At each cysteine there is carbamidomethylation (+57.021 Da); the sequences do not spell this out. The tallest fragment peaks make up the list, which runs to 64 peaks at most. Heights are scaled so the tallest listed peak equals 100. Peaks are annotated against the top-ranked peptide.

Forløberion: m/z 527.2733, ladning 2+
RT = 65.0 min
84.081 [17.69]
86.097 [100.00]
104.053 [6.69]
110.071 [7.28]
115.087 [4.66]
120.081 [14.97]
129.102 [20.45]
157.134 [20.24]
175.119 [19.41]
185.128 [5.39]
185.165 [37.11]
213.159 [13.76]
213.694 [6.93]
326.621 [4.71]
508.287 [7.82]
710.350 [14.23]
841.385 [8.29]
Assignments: L/I immonium (86.097); M immonium (104.053); F immonium (120.081); y1 (175.119); a2 (185.165); b2 (213.159); y4 (508.287); y6 (710.350); y7 (841.385)
Call: VLMSDVSFR (99%)
Modified residues: none; Formula: C46H76N12O14S; Monoisotopic mass: 1052.5325 Da; Precursor error: -0.4 ppm; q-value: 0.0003; Source protein: ABC transporter (RSA3_12875, A0A147F5S0); Observed mass: 1052.532 Da; Order not shown by the fragments: V1-L2, S4-D5, V6-F8

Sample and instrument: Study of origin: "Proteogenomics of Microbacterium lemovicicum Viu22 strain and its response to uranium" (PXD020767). Organism(s): Microbacterium sp. LEw-1055. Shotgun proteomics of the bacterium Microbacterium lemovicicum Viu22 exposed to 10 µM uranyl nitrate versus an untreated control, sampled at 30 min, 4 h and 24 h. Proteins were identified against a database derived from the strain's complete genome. Sample conditions: strain: Viu22. The protease here was trypsin. Note that the instrument was Q Exactive HF.